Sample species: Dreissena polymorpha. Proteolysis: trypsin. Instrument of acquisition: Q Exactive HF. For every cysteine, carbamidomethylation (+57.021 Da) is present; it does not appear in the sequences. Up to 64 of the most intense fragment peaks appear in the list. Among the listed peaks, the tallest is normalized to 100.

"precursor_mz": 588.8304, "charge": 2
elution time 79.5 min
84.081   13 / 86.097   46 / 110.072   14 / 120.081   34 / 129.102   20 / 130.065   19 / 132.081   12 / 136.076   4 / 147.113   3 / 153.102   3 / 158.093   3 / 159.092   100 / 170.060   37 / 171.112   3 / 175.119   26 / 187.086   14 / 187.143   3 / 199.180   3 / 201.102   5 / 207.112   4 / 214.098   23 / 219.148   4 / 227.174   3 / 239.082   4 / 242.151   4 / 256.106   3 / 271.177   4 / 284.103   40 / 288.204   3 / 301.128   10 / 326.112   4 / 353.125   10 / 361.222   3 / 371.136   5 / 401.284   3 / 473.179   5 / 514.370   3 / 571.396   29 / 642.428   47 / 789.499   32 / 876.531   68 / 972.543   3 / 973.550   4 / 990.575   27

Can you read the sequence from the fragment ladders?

The precursor has m/z 588.8304 and charge 2+, which gives a neutral mass of 1175.646 Da.

y series, C-terminal residue first, counted from water plus a proton (19.018):
y1 175.119: +156.101 = R
y2 288.204: +113.085 = L/I
y3 401.284: +113.080 = L/I
y4 514.370: +113.086 = L/I
y5 571.396: +57.026 = G
y6 642.428: +71.032 = A
y7 789.499: +147.071 = F
y8 876.531: +87.032 = S
y9 990.575: +114.044 = N
MH+ minus the last y ion: 186.08 = W

Sequence matched: WNSFAGLLIR (theoretical mass 1175.645 Da). The steps do not tell L from I, so the letters chosen there are not shown by the ladders.

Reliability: confident
Matched peaks: {"y1 +R": 175.119, "y2 +I": 288.204, "y3 +L": 401.284, "y4 +L": 514.370, "y5 +G": 571.396, "y6 +A": 642.428, "y7 +F": 789.499, "y8 +S": 876.531, "y9 +N": 990.575, "b2 +WN": 301.128, "y1-NH3": 158.093, "y2-NH3": 271.177, "y9-H2O": 972.543, "y9-NH3": 973.550, "b2-NH3": 284.103, "b3-NH3": 371.136, "internal GL": 171.112, "internal LL-CO": 199.180, "internal LL": 227.174, "internal AGL": 242.151, "L/I immonium": 86.097, "F immonium": 120.081, "W immonium": 159.092}